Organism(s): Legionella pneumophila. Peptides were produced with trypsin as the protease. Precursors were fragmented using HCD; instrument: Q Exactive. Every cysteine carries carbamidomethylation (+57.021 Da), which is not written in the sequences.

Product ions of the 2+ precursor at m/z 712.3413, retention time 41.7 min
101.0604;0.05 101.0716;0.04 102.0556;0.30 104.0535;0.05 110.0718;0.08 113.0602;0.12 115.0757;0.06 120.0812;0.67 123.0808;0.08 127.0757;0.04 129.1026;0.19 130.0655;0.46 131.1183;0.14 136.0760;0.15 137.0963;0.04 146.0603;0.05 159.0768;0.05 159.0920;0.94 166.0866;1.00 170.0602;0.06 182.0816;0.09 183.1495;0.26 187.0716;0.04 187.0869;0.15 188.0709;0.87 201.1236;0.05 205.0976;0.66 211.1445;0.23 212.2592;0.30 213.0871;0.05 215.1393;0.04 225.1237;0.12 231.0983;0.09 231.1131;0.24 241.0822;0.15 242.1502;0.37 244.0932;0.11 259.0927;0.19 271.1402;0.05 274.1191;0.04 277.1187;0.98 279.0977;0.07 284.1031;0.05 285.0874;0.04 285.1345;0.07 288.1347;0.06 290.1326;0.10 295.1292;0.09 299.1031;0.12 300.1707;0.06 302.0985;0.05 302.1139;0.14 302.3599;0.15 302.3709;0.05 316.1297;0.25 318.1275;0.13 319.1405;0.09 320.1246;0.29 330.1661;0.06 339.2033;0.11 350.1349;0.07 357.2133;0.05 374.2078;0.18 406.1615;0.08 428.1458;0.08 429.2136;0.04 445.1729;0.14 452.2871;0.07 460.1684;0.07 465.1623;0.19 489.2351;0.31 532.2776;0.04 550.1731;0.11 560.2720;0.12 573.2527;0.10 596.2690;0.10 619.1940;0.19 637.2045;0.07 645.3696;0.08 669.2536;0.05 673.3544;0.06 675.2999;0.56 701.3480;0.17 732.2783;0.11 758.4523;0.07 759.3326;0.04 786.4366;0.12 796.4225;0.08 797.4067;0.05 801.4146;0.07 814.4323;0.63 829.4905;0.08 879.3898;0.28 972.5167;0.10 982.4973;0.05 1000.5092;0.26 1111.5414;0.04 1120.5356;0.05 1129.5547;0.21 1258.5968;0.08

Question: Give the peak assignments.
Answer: 166.0866 [y1 +F]; 295.1292 [y2 +E]; 357.2133 [b3 +KID]; 701.3480 [b6 +QSE]; 814.4323 [b7 +I]; 1000.5092 [b8 +W]; 1129.5547 [b9 +E]; 1258.5968 [b10 +E]; 277.1187 [y2-H2O]; 406.1615 [y3-H2O]; 339.2033 [b3-H2O]; 796.4225 [b7-H2O]; 797.4067 [b7-NH3]; 982.4973 [b8-H2O]; 1111.5414 [b9-H2O]; 673.3544 [a6]; 786.4366 [a7]; 972.5167 [a8]; 330.1661 [internal SEI]; 429.2136 [internal EIW]; 445.1729 [internal WEE]; 460.1684 [internal DQSE]; 101.0716 [imm(Q)]; 102.0556 [imm(E)]; 120.0812 [imm(F)]; 159.0920 [imm(W)]

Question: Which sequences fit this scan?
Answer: KIDQSEIWEEF
Certainty: confident, 99%
Lower-ranked matches: none

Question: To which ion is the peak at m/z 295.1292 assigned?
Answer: The peak at m/z 295.1292 is assigned to y2, which represents the last 2 residues (EF), charge 1+.